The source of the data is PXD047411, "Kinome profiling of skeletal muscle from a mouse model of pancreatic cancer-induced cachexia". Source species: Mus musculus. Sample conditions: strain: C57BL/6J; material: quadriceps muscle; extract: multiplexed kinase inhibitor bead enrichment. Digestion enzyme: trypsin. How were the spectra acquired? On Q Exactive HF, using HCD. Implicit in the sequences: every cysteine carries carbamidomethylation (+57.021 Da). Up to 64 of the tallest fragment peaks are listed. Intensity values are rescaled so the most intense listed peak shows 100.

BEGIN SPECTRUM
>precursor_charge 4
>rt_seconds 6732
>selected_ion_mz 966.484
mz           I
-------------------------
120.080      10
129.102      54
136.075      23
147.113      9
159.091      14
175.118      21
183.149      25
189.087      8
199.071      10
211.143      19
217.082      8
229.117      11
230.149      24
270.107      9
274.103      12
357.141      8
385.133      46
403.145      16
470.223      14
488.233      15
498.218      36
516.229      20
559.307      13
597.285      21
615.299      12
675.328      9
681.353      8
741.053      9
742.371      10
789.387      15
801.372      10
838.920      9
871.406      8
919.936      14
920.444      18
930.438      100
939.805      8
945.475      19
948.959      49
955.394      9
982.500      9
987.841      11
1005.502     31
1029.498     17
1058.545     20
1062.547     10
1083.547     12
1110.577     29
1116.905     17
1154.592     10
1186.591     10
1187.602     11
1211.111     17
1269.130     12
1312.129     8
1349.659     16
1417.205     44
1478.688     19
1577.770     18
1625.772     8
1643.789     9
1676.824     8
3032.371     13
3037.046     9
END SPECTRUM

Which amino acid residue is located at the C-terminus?
Arginine (R).

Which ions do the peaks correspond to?
136.075: imm Y; 159.091: imm W; 175.118: y1+; 183.149: internal PL-CO; 189.087: a2+; 199.071: b2-H2O+; 211.143: internal PL; 217.082: b2+; 229.117: internal DL; 230.149: internal TK; 270.107: b3-H2O+; 274.103: internal SAD; 385.133: b4-H2O+; 403.145: b4+; 470.223: internal PLSDG; 488.233: a5+; 498.218: b5-H2O+; 516.229: b5+; 597.285: b6-H2O+; 615.299: b6+; 675.328: y5+; 789.387: y13++; 801.372: b7+; 838.920: y14++; 920.444: y15++; 930.438: y8+; 948.959: y16++; 987.841: y27+++; 1005.502: y17++; 1058.545: y9+; 1083.547: y29+++; 1110.577: y19++; 1186.591: y10+; 1187.602: y10+ 13C; 1211.111: y22++; 1312.129: y24++; 1349.659: y11+; 1417.205: y26++; 1478.688: y12+; 1577.770: y13+; 1625.772: b16-H2O+; 1643.789: b16+; 1676.824: y14+

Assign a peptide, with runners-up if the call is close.
  ESADLVWTKPLSDGGSPILGYVVEYQKPGTAQWDR - almost certain

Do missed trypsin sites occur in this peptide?
No site was missed.